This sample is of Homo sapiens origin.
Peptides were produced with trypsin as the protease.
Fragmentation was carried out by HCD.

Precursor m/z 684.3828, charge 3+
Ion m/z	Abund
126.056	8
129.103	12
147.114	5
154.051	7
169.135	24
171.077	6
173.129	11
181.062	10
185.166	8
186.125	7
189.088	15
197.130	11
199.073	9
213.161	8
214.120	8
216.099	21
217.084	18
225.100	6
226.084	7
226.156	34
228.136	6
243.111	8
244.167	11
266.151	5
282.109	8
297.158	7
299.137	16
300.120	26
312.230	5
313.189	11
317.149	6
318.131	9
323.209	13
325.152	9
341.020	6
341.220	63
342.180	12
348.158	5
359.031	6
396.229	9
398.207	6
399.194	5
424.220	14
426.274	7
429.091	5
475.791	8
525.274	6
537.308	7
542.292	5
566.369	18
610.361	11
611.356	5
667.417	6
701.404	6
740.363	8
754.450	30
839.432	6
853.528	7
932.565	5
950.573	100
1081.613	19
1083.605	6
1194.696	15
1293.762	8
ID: SQTVQN[Deamidated]VVLMPVSTPKPPK - moderate; SQTVQ[Deamidated]NVVLMPVSTPKPPK - very weak; SQ[Deamidated]TVQNVVLMPVSTPKPPK - very weak
Too few site-determining ions to place the modification firmly.
Protein match: Glucocorticoid modulatory element-binding protein 1 (GMEB1, Q9Y692) | Residues: 360-378 | Organism: Homo sapiens
Peak assignments, taking the likeliest candidate:
y1+ +K: 147.114
y2+ +P: 244.167
y3+ +P: 341.220
y5+ +PK: 566.369
y6+ +T: 667.417
y7+ +S: 754.450
y9+ +PV: 950.573
y9++: 475.791
y10+ +M: 1081.613
y11+ +L: 1194.696
y12+ +V: 1293.762
b2+ +SQ: 216.099
b3+ +T: 317.149
y1-H2O+: 129.103
y2-H2O+: 226.156
y3-H2O+: 323.209
y9-H2O+: 932.565
b2-NH3+: 199.073
b3-H2O+: 299.137
b3-NH3+: 300.120
b4-H2O+: 398.207
b4-NH3+: 399.194
b7-H2O+: 740.363
b8-H2O+: 839.432
internal PV-CO: 169.135
internal ST-H2O: 171.077
internal VL-CO: 185.166
internal ST: 189.088
internal PV: 197.130
internal VL: 213.161
internal VQ: 228.136
internal VVL: 312.230
internal PVSTPK: 610.361